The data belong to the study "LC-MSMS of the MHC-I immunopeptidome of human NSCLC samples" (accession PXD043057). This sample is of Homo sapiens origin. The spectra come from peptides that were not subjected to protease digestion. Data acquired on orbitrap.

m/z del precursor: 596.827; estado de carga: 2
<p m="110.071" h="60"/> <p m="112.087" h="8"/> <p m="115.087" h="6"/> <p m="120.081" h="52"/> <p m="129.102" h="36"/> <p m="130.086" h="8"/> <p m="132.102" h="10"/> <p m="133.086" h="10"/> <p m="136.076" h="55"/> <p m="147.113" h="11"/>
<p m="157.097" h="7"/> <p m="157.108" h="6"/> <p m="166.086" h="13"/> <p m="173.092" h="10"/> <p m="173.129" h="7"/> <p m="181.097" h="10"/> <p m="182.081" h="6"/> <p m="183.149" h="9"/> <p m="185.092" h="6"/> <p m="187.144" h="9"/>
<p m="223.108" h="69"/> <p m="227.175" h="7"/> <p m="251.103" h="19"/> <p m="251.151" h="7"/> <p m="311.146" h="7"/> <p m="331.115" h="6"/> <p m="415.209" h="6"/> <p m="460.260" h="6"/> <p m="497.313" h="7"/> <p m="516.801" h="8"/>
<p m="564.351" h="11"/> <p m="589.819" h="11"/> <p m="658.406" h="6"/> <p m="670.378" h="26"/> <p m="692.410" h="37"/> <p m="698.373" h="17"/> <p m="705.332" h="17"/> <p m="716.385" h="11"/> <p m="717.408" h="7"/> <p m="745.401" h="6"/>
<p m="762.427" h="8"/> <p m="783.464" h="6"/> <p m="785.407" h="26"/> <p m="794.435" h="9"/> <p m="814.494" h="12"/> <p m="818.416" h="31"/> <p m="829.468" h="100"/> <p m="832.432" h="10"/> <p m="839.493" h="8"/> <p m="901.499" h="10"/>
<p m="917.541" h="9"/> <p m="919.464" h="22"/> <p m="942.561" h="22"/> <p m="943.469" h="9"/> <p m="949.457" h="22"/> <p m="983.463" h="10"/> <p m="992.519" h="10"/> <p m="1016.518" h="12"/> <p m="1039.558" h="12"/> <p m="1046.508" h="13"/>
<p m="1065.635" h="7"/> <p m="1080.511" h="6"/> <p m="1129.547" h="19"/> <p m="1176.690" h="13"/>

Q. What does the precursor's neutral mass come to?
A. Computed: 1191.639 Da. Method: (m/z − 1.00728) × 2.

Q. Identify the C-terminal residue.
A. L/I = leucine or isoleucine.

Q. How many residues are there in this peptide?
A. It contains 9 residues.

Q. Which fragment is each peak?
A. y6 (829.468), a2 (223.108), H immonium (110.071), Y immonium (136.076), y5 (692.410), b6 (785.407), y7 (942.561), b2 (251.103), y4 (564.351), y1 (132.102), R-NH3 immonium (112.087), y2-H2O (227.175)

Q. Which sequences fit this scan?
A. SYIHQRYIL
Est. probability: 99%

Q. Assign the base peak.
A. m/z 829.468: y6, the last 6 residues (HQRYIL), charge 1+.

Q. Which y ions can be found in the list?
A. y1, y4, y5, y6 and y7.

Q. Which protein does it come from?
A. Cyclin-dependent kinase 14 (CDK14, O94921), residues 245 to 253.

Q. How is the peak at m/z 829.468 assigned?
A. The peak at m/z 829.468 is y6: the last 6 residues (HQRYIL), charge 1+.